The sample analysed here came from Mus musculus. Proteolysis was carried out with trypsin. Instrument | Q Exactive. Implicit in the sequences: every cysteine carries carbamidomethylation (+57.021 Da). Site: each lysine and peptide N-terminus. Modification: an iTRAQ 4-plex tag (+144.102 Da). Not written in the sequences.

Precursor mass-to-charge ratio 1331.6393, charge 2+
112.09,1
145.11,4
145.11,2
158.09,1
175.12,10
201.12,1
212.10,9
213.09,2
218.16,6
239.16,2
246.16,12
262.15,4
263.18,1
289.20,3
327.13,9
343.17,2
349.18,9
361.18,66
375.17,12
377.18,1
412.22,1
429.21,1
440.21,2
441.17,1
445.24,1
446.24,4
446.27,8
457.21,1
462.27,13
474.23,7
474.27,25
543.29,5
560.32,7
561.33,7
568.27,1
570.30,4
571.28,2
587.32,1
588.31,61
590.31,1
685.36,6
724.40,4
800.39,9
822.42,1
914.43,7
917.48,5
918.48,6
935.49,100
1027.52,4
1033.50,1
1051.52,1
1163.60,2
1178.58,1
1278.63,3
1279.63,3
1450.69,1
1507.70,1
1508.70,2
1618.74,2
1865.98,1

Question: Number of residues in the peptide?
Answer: 23 residues.

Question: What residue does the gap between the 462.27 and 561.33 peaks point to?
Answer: Delta = 99.06; match: valine (V) (residue mass 99.07).

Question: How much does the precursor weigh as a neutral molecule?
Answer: M = (m/z − 1.00728) × 2 = 2661.264 Da.

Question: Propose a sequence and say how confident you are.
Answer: TDLNPDNLQGGDDLDPNYVLSSR
Estimated confidence: 99%

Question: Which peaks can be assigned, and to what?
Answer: 175.12: y1, 262.15: y2, 349.18: y3, 462.27: y4, 561.33: y5, 724.40: y6, 935.49: y8, 1163.60: y10, 1278.63: y11, 1450.69: y13, 1507.70: y14, 246.16: b1, 361.18: b2, 474.27: b3, 588.31: b4, 685.36: b5, 800.39: b6, 914.43: b7, 1027.52: b8, 158.09: y1-NH3, 445.24: y4-NH3, 917.48: y8-H2O, 918.48: y8-NH3, 1033.50: y9-NH3, 1618.74: y15-NH3, 343.17: b2-H2O, 570.30: b4-H2O, 571.28: b4-NH3, 218.16: a1, 446.27: a3, 560.32: a4, 201.12: LS internal, 212.10: NP internal, 213.09: PD internal, 327.13: NPD internal, 375.17: PNY internal, 377.18: NYV internal, 440.21: DLNP internal, 441.17: NPDN internal, 474.23: PNYV internal, 568.27: PDNLQ internal, 587.32: PNYVL internal, 112.09: imm. R-NH3, 145.11: tag ion, 1279.63: y11 M+1, 1508.70: y14 M+1

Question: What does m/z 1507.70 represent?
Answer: The annotation at m/z 1507.70 is y14, which stands for the last 14 residues (GGDDLDPNYVLSSR), charge 1+.

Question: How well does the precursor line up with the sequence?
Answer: The calculated m/z is 1331.6393, so the error is 0.0 ppm.

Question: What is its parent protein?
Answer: Creatine kinase B-type (Ckb, Q04447), residues 108 to 130.

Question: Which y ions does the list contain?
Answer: y1, y2, y3, y4, y5, y6, y8, y10, y11, y13 and y14.